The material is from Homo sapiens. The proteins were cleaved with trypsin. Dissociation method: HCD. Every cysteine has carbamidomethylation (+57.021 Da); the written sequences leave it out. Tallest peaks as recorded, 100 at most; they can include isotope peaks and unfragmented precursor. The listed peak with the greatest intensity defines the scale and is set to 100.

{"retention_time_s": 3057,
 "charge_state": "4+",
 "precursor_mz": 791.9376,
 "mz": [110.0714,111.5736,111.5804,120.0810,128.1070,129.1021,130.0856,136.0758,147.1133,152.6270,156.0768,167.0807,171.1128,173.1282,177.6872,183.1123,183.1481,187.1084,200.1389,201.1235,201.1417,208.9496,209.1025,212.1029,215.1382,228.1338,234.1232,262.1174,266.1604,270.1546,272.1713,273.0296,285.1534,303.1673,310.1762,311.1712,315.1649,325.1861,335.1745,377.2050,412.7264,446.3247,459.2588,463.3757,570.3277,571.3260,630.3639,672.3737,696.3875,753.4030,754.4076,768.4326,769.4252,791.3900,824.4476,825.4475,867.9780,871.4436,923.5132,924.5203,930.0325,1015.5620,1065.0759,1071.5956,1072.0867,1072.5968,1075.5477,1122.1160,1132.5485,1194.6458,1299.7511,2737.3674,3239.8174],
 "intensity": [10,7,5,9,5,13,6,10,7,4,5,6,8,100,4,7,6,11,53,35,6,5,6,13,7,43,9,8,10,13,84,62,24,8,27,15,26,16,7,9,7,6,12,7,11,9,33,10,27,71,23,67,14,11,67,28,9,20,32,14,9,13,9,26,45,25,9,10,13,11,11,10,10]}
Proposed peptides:
  IPVN(deam)TRFQTKIPNIYAIGDVVAGPMLAHK: about even
  IPVNTRFQ(deam)TKIPNIYAIGDVVAGPMLAHK: less likely
  IPVNTRFQTKIPN(deam)IYAIGDVVAGPMLAHK: less likely
The site of the modification is ambiguous.
Source protein: Dihydrolipoyl dehydrogenase, mitochondrial (DLD, P09622)
Location: 337-365
Peak annotations, taking the likeliest candidate: 147.1133 (y1 +K), 696.3875 (y6), 753.4030 (y7 +G), 377.2050 (y7^2), 824.4476 (y8 +A), 412.7264 (y8^2), 923.5132 (y9 +V), 1194.6458 (y12 +GDV), 1299.7511 (b11), 1072.0867 (b19^2), 129.1021 (y1-H2O), 130.0856 (y1-NH3), 266.1604 (y2-H2O), 183.1481 (a2), 228.1338 (int. VAG), 325.1861 (int. IPN), 672.3737 (int. PNIYAI), 110.0714 (Imm-H), 120.0810 (Imm-F), 136.0758 (Imm-Y), 754.4076 (y7+i), 825.4475 (y8+i), 924.5203 (y9+i), 1072.5968 (b19^2+i)